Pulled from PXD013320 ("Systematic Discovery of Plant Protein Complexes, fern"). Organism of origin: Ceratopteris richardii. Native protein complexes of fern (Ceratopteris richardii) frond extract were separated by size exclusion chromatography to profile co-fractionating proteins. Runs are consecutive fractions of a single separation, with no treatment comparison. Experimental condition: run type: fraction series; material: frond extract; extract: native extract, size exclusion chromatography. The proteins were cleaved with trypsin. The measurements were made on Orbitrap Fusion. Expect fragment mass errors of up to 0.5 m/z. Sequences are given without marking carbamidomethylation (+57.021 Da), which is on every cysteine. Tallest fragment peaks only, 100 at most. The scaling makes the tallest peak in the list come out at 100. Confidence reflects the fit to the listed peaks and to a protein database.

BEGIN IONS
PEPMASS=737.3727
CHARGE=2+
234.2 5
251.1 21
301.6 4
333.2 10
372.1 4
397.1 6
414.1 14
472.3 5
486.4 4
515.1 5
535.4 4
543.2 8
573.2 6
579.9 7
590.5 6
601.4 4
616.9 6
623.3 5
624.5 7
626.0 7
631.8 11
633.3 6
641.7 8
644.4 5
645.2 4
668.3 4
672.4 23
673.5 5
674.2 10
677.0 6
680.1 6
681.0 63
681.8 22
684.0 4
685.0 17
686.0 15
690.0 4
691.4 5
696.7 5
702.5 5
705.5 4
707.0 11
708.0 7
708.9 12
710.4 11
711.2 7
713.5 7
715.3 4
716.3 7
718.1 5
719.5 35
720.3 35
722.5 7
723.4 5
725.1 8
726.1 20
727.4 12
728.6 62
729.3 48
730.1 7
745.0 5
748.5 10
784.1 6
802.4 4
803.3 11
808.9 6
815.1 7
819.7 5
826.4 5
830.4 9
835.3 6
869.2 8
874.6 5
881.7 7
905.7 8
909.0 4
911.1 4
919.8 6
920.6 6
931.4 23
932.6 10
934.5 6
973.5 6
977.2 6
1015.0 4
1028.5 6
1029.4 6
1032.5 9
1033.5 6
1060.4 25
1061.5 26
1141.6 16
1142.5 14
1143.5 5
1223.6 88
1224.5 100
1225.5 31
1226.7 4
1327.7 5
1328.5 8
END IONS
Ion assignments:
251.1,b2
333.2,y2
414.1,b3
543.2,b4
644.4,b5
672.4,y5
673.5,y5 iso1
681.0,y11++
727.4,b6-H2O
728.6,precursor-H2O++
729.3,y6
802.4,b7
830.4,y7
931.4,y8
932.6,y8 iso1
1028.5,b9
1060.4,y9
1141.6,b10
1142.5,b10 iso1
1223.6,y10
1327.7,b11
Possible sequences:
  IHYETTGPELWK, 0.50
  IHYETTGPEIWK, 0.50
The sequence fits with Ile and with Leu.
Observed mass: 1472.731 Da